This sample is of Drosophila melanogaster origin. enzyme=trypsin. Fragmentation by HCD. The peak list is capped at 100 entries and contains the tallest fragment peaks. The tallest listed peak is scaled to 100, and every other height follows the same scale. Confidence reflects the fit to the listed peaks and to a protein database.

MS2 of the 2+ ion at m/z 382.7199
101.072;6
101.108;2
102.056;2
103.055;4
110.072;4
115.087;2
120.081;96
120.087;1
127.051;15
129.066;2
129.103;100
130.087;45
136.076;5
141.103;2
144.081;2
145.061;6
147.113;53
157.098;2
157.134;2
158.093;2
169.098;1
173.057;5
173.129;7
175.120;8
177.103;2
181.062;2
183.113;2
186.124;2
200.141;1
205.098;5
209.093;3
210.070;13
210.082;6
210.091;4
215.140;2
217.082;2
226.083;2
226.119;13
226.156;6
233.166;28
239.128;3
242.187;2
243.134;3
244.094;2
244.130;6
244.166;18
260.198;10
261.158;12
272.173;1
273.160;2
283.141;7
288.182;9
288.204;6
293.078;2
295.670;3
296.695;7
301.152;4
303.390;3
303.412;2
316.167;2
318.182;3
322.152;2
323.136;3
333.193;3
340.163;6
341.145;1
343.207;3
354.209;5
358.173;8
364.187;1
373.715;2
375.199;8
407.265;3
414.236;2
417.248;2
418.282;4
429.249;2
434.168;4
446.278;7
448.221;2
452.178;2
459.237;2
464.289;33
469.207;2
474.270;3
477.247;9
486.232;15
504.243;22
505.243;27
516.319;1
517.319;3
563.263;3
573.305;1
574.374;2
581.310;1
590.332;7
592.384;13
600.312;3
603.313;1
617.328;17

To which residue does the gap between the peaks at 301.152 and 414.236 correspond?
A gap of 113.084 fits leucine or isoleucine (L/I), residue mass 113.084.

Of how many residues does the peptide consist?
It contains 7 residues.

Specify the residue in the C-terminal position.
Lysine [K].

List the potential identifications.
#1 GKDLFGK 0.90

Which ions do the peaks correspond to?
y(1)+ at 147.113 | y(4)+ at 464.289 | y(6)++ at 354.209 | b(2)+ at 186.124 | b(3)+ at 301.152 | b(4)+ at 414.236 | y(1)-H2O+ at 129.103 | y(1)-NH3+ at 130.087 | y(3)-H2O+ at 333.193 | y(4)-H2O+ at 446.278 | b(2)-NH3+ at 169.098 | b(3)-H2O+ at 283.141 | b(6)-H2O+ at 600.312 | a(3)+ at 273.160 | precursor-H2O++ at 373.715 | internal LFG at 318.182 | K immonium at 101.108 | F immonium at 120.081

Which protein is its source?
RIM-binding protein, isoform F (Rbp, A0A0B4JDC9), residues 1831 to 1837.

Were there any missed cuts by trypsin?
The enzyme failed to cut after K2, giving a count of 1.